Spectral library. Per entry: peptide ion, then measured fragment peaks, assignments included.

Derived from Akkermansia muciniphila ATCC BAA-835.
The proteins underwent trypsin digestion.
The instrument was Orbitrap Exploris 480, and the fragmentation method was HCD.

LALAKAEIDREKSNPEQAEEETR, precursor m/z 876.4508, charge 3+
- 129.103 | 23
- 136.950 | 8
- 157.133 | 14 = a2
- 159.251 | 9
- 175.120 | 9 = y1
- 185.129 | 25 = b2
- 186.087 | 8
- 200.140 | 14 = internal-AK
- 227.102 | 6 = internal-PE
- 276.165 | 16 = y2
- 298.214 | 23 = b3
- 316.149 | 8
- 323.209 | 7
- 369.251 | 16 = b4
- 404.575 | 7
- 419.595 | 7
- 497.340 | 11 = b5
- 522.301 | 11
- 544.746 | 10 = y9^2
- 669.888 | 22 = b12^2
- 713.877 | 8
- 727.366 | 8
- 734.329 | 12 = y6
- 754.037 | 11
- 770.425 | 30 = b14^2
- 777.392 | 28
- 777.711 | 21
- 779.442 | 11
- 783.894 | 8
- 809.417 | 11
- 815.081 | 32 = y21^3
- 827.952 | 10
- 838.756 | 17 = y22^3
- 844.444 | 24
- 848.507 | 15
- 851.903 | 23 = y14^2
- 858.441 | 19
- 859.384 | 9
- 862.398 | 14 = y7
- 867.451 | 10
- 867.930 | 26
- 868.407 | 19
- 870.443 | 23 = precursor-18^3
- 870.784 | 60 = precursor-17^3
- 871.102 | 70
- 888.482 | 10
- 909.926 | 13
- 925.537 | 9 = b9
- 947.507 | 10 = b17^2
- 965.962 | 19 = y16^2
- 1030.476 | 24 = y17^2
- 1057.486 | 10 = y18-17^2
- 1057.975 | 8
- 1066.001 | 100 = y18^2
- 1088.493 | 30 = y9
- 1130.052 | 50 = y19^2
- 1157.042 | 8 = y20-17^2
- 1165.571 | 34 = y20^2
- 1166.549 | 11
- 1176.608 | 9 = b21^2
- 1177.101 | 20 = b21^2 iso1
- 1222.615 | 14
- 1289.581 | 12 = y11
- 2310.139 | 9
- 2589.153 | 8
Probability correct: 99%